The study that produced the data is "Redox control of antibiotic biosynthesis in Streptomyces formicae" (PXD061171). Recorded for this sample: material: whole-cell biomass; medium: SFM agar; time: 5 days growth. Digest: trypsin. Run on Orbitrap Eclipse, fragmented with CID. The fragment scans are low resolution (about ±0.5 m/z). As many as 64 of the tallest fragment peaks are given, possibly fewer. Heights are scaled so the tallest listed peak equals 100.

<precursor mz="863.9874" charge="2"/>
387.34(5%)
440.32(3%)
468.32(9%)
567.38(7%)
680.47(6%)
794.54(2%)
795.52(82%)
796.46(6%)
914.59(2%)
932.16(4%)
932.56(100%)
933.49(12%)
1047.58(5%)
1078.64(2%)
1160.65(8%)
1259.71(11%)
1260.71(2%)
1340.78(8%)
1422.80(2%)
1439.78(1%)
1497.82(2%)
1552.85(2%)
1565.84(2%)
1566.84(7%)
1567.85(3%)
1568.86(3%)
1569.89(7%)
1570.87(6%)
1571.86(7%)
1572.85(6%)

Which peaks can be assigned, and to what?
387.34 (y3), 932.56 (y8), 1047.58 (y9), 1160.65 (y10), 1259.71 (y11), 468.32 (b1), 567.38 (b2), 680.47 (b3), 795.52 (b4), 1078.64 (b7), 1340.78 (b9), 1439.78 (b10), 1552.85 (b11), 914.59 (y8-H2O), 440.32 (a1), 796.46 (b4 13C), 933.49 (y8 13C), 1260.71 (y11 13C)

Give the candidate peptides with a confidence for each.
#1 (+304.21)-YVLDPSVFDVLR 99%